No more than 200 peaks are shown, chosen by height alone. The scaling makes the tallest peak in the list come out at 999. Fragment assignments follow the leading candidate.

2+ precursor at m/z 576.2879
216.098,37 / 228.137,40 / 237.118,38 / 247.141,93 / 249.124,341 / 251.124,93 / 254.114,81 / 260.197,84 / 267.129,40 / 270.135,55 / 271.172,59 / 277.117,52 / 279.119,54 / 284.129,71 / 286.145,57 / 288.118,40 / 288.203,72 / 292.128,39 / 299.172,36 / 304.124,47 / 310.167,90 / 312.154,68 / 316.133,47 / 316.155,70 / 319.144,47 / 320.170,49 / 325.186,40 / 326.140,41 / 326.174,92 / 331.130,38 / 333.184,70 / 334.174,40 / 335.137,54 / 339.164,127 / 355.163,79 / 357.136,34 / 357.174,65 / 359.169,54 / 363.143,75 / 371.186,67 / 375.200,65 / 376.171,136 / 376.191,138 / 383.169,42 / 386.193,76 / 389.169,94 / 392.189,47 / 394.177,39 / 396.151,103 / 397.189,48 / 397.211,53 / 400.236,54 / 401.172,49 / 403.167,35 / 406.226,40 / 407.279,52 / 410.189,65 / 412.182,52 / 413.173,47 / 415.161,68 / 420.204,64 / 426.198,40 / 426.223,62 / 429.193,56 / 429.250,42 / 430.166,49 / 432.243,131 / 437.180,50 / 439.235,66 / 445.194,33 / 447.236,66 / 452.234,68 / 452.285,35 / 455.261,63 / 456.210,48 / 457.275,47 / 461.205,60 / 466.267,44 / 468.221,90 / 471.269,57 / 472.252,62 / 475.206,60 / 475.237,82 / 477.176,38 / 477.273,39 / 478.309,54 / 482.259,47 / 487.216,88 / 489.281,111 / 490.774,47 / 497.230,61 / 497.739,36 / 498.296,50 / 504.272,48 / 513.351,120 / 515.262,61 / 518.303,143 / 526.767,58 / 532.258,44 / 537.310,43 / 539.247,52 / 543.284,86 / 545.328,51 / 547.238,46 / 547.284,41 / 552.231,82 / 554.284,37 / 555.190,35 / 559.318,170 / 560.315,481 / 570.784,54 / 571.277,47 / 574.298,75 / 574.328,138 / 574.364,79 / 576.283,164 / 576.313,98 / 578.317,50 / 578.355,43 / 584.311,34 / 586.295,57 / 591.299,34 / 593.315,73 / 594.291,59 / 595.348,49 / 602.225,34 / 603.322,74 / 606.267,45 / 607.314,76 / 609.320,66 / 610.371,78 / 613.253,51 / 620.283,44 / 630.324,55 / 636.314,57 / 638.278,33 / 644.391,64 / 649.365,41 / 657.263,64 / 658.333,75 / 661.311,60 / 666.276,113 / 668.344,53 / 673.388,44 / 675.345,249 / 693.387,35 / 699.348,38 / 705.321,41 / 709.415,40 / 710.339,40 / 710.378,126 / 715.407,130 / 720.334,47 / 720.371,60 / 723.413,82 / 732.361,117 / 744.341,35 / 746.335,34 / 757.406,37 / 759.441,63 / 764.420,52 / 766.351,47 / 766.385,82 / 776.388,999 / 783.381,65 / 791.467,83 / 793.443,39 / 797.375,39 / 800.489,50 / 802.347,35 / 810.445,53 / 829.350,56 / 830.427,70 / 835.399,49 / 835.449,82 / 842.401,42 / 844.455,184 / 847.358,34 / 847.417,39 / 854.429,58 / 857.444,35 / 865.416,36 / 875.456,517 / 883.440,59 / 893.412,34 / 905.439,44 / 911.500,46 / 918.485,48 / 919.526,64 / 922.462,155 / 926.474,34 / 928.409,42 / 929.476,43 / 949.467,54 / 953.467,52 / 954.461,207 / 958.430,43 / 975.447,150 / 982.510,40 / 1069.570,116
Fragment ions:
489.281,y5
560.315,y6
675.345,y7
875.456,y9
277.117,b2
376.191,b3
776.388,b7
359.169,y4-NH3
471.269,y5-H2O
472.252,y5-NH3
543.284,y6-NH3
857.444,y9-H2O
249.124,a2
288.118,int TDA
Call: (+42.01)-AYVTDALSGGR [0.85] or something else [0.15]
Mods: acetylation on the N-terminus
Calculated monoisotopic mass: 1150.5619 Da
Error: -0.5 ppm
Cleavages seen: 6 of 10
Measured neutral mass: 1150.561 Da
Stretches of unproven order: A1-Y2, S8-R11

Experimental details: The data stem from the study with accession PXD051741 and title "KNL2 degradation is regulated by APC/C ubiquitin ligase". Biological source: Arabidopsis thaliana. Recorded for this sample: extract: IgG bead affinity purification, in-gel tryptic digest. Cleaved with trypsin. Acquired on maXis.